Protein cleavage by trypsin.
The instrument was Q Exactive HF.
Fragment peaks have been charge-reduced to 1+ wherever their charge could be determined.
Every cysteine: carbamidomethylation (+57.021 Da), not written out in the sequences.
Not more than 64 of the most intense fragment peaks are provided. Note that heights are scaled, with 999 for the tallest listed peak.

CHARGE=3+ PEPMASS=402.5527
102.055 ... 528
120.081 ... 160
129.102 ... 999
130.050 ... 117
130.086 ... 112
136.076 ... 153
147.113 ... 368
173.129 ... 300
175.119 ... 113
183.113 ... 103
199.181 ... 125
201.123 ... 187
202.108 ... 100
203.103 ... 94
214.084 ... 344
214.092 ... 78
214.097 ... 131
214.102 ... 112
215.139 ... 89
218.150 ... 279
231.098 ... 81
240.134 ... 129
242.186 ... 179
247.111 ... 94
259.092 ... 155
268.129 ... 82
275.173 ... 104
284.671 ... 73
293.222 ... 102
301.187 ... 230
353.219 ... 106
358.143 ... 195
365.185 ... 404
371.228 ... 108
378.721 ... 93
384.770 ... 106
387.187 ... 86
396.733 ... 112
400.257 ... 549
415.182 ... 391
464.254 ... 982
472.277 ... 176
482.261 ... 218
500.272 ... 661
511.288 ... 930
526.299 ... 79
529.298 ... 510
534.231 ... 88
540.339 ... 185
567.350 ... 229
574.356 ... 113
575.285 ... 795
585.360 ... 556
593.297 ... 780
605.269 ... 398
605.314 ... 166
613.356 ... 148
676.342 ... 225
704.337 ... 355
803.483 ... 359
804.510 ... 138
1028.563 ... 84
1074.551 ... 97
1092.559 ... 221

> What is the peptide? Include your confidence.
LKEEIEVM[Oxidation]AK
Confidence: confident
Competing matches: none in contention

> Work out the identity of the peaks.
y_1 at 147.113 | y_2 at 218.150 | y_3 at 365.185 | y_4 at 464.254 | y_5 at 593.297 | y_9 at 1092.559 | b_2 at 242.186 | b_3 at 371.228 | b_4 at 500.272 | b_5 at 613.356 | y_1-H2O at 129.102 | y_1-NH3 at 130.086 | y_2-NH3 at 201.123 | y_3-CH4SO at 301.187 | y_4-CH4SO at 400.257 | y_5-CH4SO at 529.298 | y_5-H2O at 575.285 | y_9-CH4SO at 1028.563 | y_9-H2O at 1074.551 | b_3-H2O at 353.219 | b_4-H2O at 482.261 | a_4 at 472.277 | a_5 at 585.360 | KEE internal at 387.187 | Imm-E at 102.055

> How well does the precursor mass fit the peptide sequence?
The expected m/z is 402.5531, making the error -0.9 ppm.

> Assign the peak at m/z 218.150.
The peak at m/z 218.150 belongs to y_2, i.e. the last 2 residues (AK), charge 1+.

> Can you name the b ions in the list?
b2, b3, b4 and b5.

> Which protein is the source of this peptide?
CAAX prenyl protease 1 homolog (ZMPSTE24, O75844), residues 234 to 243.